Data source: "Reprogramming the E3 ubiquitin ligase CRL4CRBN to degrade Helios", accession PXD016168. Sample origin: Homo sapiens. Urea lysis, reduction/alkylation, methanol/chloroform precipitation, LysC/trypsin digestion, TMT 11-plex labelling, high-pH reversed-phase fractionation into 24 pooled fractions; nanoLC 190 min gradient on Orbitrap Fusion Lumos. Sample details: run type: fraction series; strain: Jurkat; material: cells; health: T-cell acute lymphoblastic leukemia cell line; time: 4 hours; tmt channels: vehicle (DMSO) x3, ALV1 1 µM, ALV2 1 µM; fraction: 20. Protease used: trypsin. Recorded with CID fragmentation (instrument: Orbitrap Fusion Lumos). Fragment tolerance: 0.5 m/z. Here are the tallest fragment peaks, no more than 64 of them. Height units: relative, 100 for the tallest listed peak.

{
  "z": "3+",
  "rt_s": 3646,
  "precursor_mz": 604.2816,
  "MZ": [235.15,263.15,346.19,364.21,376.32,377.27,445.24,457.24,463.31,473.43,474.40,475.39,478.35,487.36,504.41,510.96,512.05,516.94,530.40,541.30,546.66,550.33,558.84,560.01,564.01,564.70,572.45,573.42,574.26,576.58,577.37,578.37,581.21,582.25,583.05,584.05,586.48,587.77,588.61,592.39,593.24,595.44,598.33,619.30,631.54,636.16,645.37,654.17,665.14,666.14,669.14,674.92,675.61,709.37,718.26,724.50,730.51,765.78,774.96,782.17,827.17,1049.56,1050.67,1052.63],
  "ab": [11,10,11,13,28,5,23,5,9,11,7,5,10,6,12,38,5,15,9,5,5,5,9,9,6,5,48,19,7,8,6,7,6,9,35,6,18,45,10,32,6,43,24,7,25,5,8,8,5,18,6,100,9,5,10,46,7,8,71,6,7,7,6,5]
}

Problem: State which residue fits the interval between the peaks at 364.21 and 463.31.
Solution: Difference 99.10, in line with valine (V) (residue mass 99.07).

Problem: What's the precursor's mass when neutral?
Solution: That works out to 1809.823 Da: (m/z − 1.00728) × 3.

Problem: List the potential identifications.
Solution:
1) DFTVSAMHGDMDQK[TMT6plex] (very strong)

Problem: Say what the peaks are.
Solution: a2 = 235.15, b2 = 263.15, b3-H2O = 346.19, b3 = 364.21, y1 = 376.32, y1 M+1 = 377.27, b8²⁺ or b4-H2O = 445.24, b4 = 463.31, y2-NH3 = 487.36, y2 = 504.41, y7²⁺ = 530.40, b5 = 550.33, b11-H2O²⁺ = 587.77, precursor-H2O³⁺ = 598.33, y3 = 619.30, y9²⁺ = 631.54, y10²⁺ = 674.92, b13²⁺ = 718.26, y11²⁺ = 724.50, y12²⁺ = 774.96

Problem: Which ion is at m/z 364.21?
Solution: The signal at m/z 364.21 is annotated b3: the first 3 residues (DFT), charge 1+.

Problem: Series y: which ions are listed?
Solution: y1, y2, y3, y7, y9, y10, y11 and y12.

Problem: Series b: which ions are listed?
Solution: b2, b3, b4, b5 and b13.

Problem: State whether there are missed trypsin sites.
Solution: None were missed.